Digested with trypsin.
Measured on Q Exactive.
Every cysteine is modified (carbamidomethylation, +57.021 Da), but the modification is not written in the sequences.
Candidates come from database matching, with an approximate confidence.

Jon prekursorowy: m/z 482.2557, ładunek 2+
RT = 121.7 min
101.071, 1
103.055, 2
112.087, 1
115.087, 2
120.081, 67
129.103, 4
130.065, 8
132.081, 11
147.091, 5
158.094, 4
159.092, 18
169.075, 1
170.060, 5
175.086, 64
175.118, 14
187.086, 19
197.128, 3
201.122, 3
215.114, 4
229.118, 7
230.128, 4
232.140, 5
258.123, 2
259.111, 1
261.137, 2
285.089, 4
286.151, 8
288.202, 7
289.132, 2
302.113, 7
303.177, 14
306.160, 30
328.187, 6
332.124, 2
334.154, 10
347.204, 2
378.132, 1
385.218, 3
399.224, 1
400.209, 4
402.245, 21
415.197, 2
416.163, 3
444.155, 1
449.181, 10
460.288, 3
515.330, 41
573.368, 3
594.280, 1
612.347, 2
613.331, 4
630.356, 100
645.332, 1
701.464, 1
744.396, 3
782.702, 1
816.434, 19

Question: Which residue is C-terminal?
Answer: That is arginine (R).

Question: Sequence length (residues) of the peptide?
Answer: 8 amino acid residues.

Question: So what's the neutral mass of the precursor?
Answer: The value is 962.497 Da, the product of (m/z − 1.00728) and 2.

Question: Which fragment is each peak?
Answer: y1 +R 175.118, y2 +G 232.140, y3 +A 303.177, y4 +V 402.245, y5 +L 515.330, y6 +D 630.356, y7 +W 816.434, b2 +FW 334.154, b3 +D 449.181, y1-NH3 158.094, y2-NH3 215.114, y3-NH3 286.151, y4-NH3 385.218, y6-H2O 612.347, y6-NH3 613.331, y7-NH3^2 400.209, a2 306.160, internal-DL-CO 201.122, internal-DL 229.118, internal-WD 302.113, internal-DLV 328.187, internal-DLVA 399.224, internal-WDL 415.197, Imm-R-NH3 112.087, Imm-F 120.081, Imm-W 159.092

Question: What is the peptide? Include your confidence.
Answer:
- FWDLVAGR - 0.99

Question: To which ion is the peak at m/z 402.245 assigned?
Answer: Assignment for m/z 402.245: y4, i.e. the last 4 residues (VAGR), charge 1+.

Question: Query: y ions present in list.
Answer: y1, y2, y3, y4, y5, y6 and y7.